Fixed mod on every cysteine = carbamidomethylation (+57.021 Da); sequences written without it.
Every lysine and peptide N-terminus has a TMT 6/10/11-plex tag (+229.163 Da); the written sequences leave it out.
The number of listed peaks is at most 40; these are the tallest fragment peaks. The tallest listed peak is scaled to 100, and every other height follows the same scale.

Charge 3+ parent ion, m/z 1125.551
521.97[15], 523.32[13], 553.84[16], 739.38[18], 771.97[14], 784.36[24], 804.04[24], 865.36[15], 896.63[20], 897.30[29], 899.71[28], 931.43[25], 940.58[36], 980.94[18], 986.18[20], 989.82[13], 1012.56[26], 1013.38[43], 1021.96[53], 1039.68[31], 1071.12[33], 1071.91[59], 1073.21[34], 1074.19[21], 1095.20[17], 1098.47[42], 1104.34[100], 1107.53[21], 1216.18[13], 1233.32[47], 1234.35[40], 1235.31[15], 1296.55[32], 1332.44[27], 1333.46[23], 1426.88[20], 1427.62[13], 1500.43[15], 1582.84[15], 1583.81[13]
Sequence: KIGSM[+15.9949]DELEEGESYVCSSDNFFK - 99%
Modifications: oxidation on M5
Elemental formula: C138[13C]12H231N30[15N]3O50S2
Intensity explained: 53%
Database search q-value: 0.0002
Observed mass: 3373.631 Da
Stretches of unproven order: K1-D6, E7-E10, G11-E12, S18-D19, N20-F21
Labelled peaks: 523.32 is y2, 784.36 is y4, 986.18 is y6, 1073.21 is y7, 1233.32 is y8, 1332.44 is y9, 553.84 is b6^2+, 804.04 is b10^2+, 897.30 is b12^2+, 940.58 is b13^2+, 1021.96 is b14^2+, 1071.91 is b15^2+, 1296.55 is b19^2+, 1426.88 is b21^2+, 1500.43 is b22^2+, 931.43 is b13-H2O^2+, 739.38 is b9^2+ or b3-H2O, 1074.19 is y7 13C, 1234.35 is y8 13C, 1333.46 is y9 13C

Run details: The origin of the sample is Homo sapiens. Sample details: run type: fraction series; material: hiPSC-derived pancreatic endocrine cells and adult pancreatic islets (mixed in TMT pool); extract: basic pH reversed-phase peptide fraction. Digested with trypsin. The peptide ions were fragmented by CID; the mass spectrometer was Orbitrap Fusion. The fragment scans are low resolution (about ±0.5 m/z).